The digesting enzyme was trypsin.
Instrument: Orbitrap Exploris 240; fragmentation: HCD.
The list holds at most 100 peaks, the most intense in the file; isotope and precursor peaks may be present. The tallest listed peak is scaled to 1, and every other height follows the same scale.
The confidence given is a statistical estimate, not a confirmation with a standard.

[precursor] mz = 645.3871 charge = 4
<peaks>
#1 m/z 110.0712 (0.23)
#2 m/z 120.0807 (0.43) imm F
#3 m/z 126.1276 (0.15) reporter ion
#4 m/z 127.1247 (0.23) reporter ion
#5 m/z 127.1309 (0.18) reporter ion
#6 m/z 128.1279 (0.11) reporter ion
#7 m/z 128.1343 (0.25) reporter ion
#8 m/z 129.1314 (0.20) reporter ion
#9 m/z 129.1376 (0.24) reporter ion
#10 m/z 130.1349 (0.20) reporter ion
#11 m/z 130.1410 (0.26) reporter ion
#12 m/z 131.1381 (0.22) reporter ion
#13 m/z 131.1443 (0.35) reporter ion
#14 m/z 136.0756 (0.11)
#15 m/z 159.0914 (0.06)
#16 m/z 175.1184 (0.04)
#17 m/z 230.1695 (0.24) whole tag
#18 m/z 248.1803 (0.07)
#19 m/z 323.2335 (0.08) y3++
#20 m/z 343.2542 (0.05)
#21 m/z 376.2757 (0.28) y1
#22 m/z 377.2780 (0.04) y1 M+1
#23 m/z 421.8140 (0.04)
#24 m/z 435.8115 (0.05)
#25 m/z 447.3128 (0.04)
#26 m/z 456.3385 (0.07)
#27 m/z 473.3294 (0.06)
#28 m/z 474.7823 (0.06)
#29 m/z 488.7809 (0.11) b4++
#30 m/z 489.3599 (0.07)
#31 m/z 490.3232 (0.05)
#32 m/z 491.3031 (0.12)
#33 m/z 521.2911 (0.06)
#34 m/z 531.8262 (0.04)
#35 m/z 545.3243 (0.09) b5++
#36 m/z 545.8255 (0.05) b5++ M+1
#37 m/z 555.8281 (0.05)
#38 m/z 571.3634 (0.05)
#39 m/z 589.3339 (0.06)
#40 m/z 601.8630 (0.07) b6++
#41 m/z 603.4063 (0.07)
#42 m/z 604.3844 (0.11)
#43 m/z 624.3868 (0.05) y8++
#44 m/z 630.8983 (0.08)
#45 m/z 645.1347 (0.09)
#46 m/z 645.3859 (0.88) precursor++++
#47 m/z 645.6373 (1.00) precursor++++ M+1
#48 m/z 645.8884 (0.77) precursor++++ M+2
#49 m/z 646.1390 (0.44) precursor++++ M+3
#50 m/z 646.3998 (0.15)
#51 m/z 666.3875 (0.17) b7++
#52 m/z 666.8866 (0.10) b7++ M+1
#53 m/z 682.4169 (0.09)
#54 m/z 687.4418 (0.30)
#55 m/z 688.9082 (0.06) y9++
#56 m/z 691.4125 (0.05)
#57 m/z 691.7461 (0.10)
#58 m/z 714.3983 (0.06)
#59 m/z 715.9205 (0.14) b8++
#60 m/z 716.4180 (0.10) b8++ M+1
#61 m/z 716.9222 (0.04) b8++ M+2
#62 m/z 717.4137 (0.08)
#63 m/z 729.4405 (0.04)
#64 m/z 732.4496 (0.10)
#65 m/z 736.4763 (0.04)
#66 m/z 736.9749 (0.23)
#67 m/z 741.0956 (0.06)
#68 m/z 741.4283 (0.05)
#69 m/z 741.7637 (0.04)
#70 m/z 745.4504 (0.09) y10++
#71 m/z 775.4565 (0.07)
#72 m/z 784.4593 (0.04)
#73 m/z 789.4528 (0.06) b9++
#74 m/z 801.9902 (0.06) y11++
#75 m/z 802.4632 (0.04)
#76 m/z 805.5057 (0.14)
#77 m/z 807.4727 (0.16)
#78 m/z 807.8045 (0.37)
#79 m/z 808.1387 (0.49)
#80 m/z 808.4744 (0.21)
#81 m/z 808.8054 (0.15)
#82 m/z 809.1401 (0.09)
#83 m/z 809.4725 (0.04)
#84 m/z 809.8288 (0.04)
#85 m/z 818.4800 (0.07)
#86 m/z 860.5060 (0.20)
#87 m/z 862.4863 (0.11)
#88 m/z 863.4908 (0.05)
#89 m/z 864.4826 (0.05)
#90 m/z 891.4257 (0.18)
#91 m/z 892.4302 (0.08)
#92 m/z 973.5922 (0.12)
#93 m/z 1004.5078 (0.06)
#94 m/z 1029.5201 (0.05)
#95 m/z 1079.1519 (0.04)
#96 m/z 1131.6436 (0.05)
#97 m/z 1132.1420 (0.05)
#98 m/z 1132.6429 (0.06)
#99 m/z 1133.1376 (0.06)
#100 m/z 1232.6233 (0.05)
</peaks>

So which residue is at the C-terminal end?
Lysine, i.e. K.

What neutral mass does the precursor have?
The value is 2577.519 Da, the product of (m/z − 1.00728) and 4.

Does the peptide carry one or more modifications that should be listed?
Yes, it is modified: a TMT 6/10/11-plex tag on the N-terminus, a TMT 6/10/11-plex tag on K2 and a TMT 6/10/11-plex tag on K15.

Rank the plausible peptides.
[TMT6plex]-MK[TMT6plex]EEIIEVFVQELRK[TMT6plex]
Confidence in the match: 98%
Further peaks fit a co-eluting peptide: [TMT6plex]-LIC[Carbamidomethyl]C[Carbamidomethyl]DILDVLDK[TMT6plex]/3 at m/z 645.70, with 456.3385 b2, 491.3031 y2, 604.3844 y3, 818.4800 y5, 891.4257 b5, 1004.5078 b6, 1232.6233 b8